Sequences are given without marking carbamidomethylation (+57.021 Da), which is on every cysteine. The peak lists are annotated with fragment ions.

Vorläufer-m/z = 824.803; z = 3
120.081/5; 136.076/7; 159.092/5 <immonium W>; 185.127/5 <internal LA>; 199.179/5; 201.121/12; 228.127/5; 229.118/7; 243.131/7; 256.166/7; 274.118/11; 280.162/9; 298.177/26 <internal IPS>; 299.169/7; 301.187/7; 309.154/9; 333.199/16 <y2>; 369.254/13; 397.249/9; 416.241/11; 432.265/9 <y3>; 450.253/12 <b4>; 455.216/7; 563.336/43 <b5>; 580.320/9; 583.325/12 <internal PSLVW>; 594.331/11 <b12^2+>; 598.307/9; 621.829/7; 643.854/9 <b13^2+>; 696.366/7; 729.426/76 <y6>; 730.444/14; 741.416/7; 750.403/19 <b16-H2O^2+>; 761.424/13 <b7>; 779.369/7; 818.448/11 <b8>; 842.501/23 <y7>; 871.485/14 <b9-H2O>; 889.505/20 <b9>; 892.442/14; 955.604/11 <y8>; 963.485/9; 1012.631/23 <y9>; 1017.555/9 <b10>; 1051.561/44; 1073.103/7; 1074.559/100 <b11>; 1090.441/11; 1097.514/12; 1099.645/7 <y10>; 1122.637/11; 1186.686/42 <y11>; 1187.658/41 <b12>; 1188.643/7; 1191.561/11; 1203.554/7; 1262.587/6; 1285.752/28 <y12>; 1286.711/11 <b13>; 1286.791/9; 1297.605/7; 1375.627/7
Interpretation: HLAQLPTGAQGIVSSGLIPSLVWK
Conf.: 99%
Alternatives: nothing close
Modified residues: none
Elemental formula: C114H186N30O31
From protein: Radial spoke head 14 homolog (RSPH14, F1RLS7)
Protein positions: 134-157
Species: Sus scrofa

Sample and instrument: Organism of origin: Sus scrofa domesticus. Sample details: material: spermatozoa. The proteins were cleaved with trypsin. Acquisition was done on TripleTOF 5600.